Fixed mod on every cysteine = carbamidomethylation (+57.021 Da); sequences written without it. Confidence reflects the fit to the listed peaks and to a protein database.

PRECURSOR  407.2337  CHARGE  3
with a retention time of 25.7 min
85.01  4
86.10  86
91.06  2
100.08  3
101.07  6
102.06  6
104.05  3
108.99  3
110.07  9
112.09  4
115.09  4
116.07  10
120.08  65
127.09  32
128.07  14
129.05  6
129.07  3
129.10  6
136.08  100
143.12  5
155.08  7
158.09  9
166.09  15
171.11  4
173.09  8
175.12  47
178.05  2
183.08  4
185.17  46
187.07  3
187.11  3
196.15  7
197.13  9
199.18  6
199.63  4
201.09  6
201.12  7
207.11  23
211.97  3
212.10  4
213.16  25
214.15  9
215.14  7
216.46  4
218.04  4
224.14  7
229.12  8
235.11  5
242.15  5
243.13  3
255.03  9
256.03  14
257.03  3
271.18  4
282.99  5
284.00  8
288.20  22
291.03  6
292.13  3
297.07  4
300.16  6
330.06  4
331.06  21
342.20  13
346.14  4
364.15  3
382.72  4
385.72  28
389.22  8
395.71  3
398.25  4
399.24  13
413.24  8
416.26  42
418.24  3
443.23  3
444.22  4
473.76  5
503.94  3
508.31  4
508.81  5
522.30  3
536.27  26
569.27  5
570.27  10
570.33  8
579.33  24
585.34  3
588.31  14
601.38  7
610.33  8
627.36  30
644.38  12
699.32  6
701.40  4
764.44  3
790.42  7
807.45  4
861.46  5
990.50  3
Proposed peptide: LVEAYGK(+43.01)QLR 0.90
Formula: C54H90N16O16
Mass error: +5.9 ppm
Explained intensity: 54%
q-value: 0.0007
From protein: OmpA-like domain-containing protein (NITINOP_1832, A0A0S4KR14)
Location: 2163-2172
Order not fixed by the main ion series: L1-V2, G6-K7
Fragment assignments: imm Y 136.08, imm L/I 86.10, y_1 175.12, a_2 185.17, y_3 416.26, y_5-NH3 627.36, b_2 213.16, AY-CO internal 207.11, y_2 288.20, y_3-NH3 399.24, b_3 342.20, y_5 644.38, QL-CO internal 214.15, y_1-NH3 158.09, b_4 413.24, VE internal 229.12, y_4-NH3 570.33, EA-CO internal 173.09, VE-CO internal 201.12, y_6-NH3 790.42, imm Q 101.07, imm E 102.06, VEA internal 300.16, EA internal 201.09, AY internal 235.11, QL internal 242.15, y_7-NH3 861.46, y_2-NH3 271.18, y_3-H2O 398.25, imm R-NH3 112.09, EAY-H2O internal 346.14, y_6 807.45, EA-H2O internal 183.08, y_8-NH3 990.50, AYG internal 292.13, y_6-NH3++ 395.71, EAY internal 364.15

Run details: Organism: Candidatus Nitrospira inopinata. Protease used: trypsin. Tandem mass spectra were obtained on Q Exactive HF by means of HCD fragmentation.